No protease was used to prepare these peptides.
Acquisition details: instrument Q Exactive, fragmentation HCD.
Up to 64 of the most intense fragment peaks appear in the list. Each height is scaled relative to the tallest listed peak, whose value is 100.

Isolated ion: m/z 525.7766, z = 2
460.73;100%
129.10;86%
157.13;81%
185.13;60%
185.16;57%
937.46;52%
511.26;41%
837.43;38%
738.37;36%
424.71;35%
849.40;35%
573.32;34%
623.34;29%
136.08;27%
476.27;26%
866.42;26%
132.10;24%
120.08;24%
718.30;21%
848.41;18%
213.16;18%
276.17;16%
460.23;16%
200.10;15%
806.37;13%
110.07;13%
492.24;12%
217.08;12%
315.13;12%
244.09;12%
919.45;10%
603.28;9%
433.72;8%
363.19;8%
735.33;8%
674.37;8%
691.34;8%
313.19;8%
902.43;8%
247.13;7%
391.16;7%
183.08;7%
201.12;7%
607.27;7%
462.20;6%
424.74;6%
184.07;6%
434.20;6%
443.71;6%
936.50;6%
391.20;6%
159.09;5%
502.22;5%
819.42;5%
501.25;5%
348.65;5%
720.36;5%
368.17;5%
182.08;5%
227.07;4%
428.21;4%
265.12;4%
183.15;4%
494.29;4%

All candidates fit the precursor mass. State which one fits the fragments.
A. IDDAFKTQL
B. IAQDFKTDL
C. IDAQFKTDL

B; IAQDFKTDL.

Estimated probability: 99%
Fragment ions:
120.08 imm. F
132.10 y1
157.13 a2
185.13 b2
200.10 internal-AQ
217.08 internal-TD
244.09 internal-QD
247.13 y2
276.17 internal-FK
313.19 b3
315.13 internal-AQD
391.16 internal-QDF
391.20 internal-DFK
424.71 y7-H2O++
428.21 b4
433.72 y7++
460.23 b8++
462.20 internal-AQDF
476.27 y4
492.24 internal-DFKT
623.34 y5
720.36 y6-H2O
738.37 y6
848.41 y7-H2O
849.40 y7-NH3
866.42 y7
902.43 b8-NH3
919.45 b8
937.46 y8